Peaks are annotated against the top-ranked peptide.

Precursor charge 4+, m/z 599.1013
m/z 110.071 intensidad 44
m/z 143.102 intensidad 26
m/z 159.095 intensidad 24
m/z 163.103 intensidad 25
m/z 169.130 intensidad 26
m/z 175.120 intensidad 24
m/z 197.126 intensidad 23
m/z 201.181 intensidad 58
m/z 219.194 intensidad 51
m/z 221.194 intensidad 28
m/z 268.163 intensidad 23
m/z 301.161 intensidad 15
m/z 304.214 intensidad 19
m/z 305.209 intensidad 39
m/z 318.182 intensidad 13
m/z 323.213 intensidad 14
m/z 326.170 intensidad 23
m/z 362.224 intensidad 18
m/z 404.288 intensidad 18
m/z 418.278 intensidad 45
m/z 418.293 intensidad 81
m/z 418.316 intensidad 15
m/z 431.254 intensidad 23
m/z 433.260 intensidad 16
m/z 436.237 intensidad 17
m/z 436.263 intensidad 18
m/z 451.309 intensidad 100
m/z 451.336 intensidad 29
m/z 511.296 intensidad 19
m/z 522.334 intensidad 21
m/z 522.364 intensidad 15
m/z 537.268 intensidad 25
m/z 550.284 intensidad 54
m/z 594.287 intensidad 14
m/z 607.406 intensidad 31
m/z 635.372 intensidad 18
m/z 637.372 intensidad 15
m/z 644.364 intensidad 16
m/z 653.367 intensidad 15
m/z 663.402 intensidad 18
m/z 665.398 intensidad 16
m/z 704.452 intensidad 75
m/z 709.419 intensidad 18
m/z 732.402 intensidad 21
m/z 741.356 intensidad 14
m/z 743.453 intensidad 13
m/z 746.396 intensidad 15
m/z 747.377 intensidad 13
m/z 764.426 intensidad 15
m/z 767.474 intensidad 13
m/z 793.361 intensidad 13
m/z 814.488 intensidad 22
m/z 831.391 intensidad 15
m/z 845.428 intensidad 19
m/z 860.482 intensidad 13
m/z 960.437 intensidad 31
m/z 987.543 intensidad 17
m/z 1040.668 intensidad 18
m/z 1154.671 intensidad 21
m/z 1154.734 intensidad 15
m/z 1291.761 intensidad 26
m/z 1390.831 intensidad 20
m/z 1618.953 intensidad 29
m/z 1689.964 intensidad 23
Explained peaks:
451.309 → y1
607.406 → y3
304.214 → y3²⁺
704.452 → y4
418.293 → b1
743.453 → b4
814.488 → b5
1040.668 → b7
1154.734 → b8
1291.761 → b9
1390.831 → b10
1618.953 → b12
1689.964 → b13
637.372 → b9-H2O²⁺
326.170 → internal PVE
110.071 → imm. H
305.209 → whole tag
Candidates, best first:
- [iTRAQ8plex]-LPVEALLNHVVEAPGVK[iTRAQ8plex] (prob. 0.99)
Elemental formula: C96[13C]14H185N27[15N]2O29 | Mass error: -22.6 ppm | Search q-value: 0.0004 | Protein match: Heat shock 70 kDa protein, mitochondrial (Ahy_A10g050887, A0A445BAR6) | Location: 987-1003 | Species: Arachis hypogaea | Neutral mass: 2392.376 Da | Order not fixed by the main ion series: P2-E4, V11-E12, G15-V16

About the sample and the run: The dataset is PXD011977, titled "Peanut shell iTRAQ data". Biological source: Arachis hypogaea. The protein sample was treated with trypsin for digestion. The spectra were recorded on TripleTOF 5600.